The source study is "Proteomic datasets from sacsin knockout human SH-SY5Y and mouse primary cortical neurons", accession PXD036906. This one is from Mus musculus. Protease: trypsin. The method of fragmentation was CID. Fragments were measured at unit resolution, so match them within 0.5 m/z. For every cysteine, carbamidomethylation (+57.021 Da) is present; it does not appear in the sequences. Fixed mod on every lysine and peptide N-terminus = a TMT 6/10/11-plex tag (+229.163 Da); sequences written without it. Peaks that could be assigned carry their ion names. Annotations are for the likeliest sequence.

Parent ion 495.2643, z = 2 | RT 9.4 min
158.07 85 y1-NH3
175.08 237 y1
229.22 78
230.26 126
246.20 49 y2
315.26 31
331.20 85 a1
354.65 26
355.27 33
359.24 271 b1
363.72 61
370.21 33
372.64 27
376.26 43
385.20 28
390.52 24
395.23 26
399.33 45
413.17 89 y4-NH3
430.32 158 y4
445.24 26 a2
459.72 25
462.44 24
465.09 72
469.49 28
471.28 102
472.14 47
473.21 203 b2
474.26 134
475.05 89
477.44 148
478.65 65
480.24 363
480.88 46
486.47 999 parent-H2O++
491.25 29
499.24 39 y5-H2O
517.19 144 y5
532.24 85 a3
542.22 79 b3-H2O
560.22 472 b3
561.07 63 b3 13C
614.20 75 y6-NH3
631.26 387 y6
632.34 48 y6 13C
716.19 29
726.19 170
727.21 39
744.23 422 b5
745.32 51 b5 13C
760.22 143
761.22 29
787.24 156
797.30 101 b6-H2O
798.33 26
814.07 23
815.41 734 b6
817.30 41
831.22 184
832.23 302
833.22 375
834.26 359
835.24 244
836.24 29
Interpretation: ENSPSAR - 99%
Elemental formula: C37[13C]4H69N12[15N]O15
Calculated monoisotopic mass: 988.5141 Da
Mass error: -0.0 ppm
Matched intensity: 56%
Bonds covered: 5 of 6
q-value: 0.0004
Protein's organism: Mus musculus
Measured neutral mass: 988.514 Da
Order not fixed by the main ion series: P4-S5